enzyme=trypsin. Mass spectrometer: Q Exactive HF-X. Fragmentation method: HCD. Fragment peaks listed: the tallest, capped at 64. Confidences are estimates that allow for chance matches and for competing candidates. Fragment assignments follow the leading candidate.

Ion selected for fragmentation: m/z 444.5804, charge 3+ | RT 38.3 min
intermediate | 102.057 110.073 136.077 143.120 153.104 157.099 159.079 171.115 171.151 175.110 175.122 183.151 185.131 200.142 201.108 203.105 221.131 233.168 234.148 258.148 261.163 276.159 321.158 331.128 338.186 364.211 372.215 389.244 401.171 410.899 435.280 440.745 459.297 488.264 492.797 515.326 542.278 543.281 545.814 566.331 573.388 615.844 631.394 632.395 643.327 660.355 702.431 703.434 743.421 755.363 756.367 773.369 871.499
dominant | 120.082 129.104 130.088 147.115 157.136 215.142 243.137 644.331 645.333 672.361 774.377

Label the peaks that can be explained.
immonium H = 110.073, y1-H2O = 129.104, y1-NH3 = 130.088, y1 = 147.115, b2 = 159.079, y2 = 234.148, b4-H2O = 321.158, y10 3+ = 364.211, y7 2+ = 372.215, y12 3+ = 410.899, y8 2+ = 440.745, y5 = 515.326, y10 2+ = 545.814, y12 2+ = 615.844, y7 = 743.421

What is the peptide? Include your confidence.
#1 TGT[-18.0106]PIHPMAPLSK (90%)